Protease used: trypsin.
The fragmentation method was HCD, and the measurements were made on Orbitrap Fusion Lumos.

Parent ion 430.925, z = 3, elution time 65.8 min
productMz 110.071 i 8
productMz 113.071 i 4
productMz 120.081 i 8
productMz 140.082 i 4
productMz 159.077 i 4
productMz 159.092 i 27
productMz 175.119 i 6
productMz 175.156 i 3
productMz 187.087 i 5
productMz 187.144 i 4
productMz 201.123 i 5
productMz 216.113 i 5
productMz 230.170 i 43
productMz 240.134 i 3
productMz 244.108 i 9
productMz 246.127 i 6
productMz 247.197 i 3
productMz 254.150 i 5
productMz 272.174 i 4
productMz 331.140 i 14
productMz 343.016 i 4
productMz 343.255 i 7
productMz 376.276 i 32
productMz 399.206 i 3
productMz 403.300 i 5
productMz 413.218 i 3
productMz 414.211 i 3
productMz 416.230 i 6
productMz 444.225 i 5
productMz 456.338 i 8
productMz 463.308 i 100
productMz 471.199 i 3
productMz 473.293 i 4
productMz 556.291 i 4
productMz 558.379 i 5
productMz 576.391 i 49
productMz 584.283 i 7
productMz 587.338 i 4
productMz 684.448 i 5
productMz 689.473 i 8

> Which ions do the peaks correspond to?
* 376.28 = y1 +K(+229.16)
* 463.31 = y2 +S
* 576.39 = y3 +L
* 689.47 = y4 +I
* 159.08 = b2 +GT
* 558.38 = y3-H2O
* 254.15 = b3-H2O
* 584.28 = b6-H2O
* 201.12 = LS internal
* 216.11 = GW-CO internal
* 244.11 = GW internal
* 331.14 = SGW internal
* 444.23 = LSGW internal
* 159.09 = immonium W
* 230.17 = whole tag

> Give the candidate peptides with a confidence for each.
GTLSGWILSK(+229.16), 0.99

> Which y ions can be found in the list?
y1, y2, y3 and y4.

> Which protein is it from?
Calnexin (CANX, P27824), residues 78 to 87.